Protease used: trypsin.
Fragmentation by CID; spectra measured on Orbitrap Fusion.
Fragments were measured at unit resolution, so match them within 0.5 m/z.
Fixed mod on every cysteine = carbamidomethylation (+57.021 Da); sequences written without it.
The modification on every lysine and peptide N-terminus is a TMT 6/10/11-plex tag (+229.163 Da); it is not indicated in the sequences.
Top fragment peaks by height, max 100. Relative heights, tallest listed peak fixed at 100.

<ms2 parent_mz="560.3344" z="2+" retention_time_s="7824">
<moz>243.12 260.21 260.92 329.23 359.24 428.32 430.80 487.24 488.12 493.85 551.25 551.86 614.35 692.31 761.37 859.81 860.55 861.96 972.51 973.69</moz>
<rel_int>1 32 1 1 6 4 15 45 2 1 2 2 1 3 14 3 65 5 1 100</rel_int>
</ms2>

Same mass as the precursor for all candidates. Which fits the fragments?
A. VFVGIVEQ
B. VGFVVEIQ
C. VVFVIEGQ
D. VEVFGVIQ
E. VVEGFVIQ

E
Matched b and y ions stand at 3 for A, 5 for B, 4 for C, 6 for D and 9 for E.

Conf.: high, 99%
Fragment assignments: 243.12: y2-NH3+; 260.21: y2+; 329.23: b1+; 359.24: y3+; 428.32: b2+; 551.25: precursor-H2O++; 614.35: b4+; 692.31: y6+; 761.37: b5+; 860.55: b6+; 973.69: b7+